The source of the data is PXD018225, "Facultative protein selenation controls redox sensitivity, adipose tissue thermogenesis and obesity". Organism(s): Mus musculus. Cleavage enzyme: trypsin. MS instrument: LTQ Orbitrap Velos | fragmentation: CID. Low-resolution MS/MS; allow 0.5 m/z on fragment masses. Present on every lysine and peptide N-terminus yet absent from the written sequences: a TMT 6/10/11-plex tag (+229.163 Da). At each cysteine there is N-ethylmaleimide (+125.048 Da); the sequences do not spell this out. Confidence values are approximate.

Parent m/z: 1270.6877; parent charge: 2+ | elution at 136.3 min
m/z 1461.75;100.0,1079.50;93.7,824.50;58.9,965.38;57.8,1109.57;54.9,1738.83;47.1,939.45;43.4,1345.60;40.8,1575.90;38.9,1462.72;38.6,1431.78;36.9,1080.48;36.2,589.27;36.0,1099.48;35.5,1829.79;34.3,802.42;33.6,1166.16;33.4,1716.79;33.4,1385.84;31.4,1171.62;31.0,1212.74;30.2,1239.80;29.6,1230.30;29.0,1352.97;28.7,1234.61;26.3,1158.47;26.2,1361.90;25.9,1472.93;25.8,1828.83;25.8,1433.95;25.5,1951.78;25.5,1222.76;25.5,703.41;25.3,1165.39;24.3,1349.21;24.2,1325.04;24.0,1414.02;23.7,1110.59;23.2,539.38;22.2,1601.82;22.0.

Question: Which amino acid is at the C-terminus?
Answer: K, that is, lysine.

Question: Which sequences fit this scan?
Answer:
#1 MIDNVYNPAAIAVDWVYK: 0.99

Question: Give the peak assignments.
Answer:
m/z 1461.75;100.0 y11,1079.50;93.7 b7,824.50;58.9 y4,965.38;57.8 b6,1109.57;54.9 y7,1738.83;47.1 y13,939.45;43.4 y5,1345.60;40.8 unassigned,1575.90;38.9 y12,1462.72;38.6 y11 13C,1431.78;36.9 b11,1080.48;36.2 b7 13C,589.27;36.0 b3,1099.48;35.5 unassigned,1829.79;34.3 unassigned,802.42;33.6 b5,1166.16;33.4 unassigned,1716.79;33.4 b14,1385.84;31.4 unassigned,1171.62;31.0 unassigned,1212.74;30.2 unassigned,1239.80;29.6 unassigned,1230.30;29.0 unassigned,1352.97;28.7 unassigned,1234.61;26.3 unassigned,1158.47;26.2 b8-18,1361.90;25.9 unassigned,1472.93;25.8 unassigned,1828.83;25.8 unassigned,1433.95;25.5 unassigned,1951.78;25.5 unassigned,1222.76;25.5 y8,703.41;25.3 b4,1165.39;24.3 unassigned,1349.21;24.2 unassigned,1325.04;24.0 unassigned,1414.02;23.7 unassigned,1110.59;23.2 y7 13C,539.38;22.2 y2,1601.82;22.0 b13.

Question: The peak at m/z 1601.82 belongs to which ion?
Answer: The peak at m/z 1601.82 belongs to b13, i.e. the first 13 residues (MIDNVYNPAAIAV), charge 1+.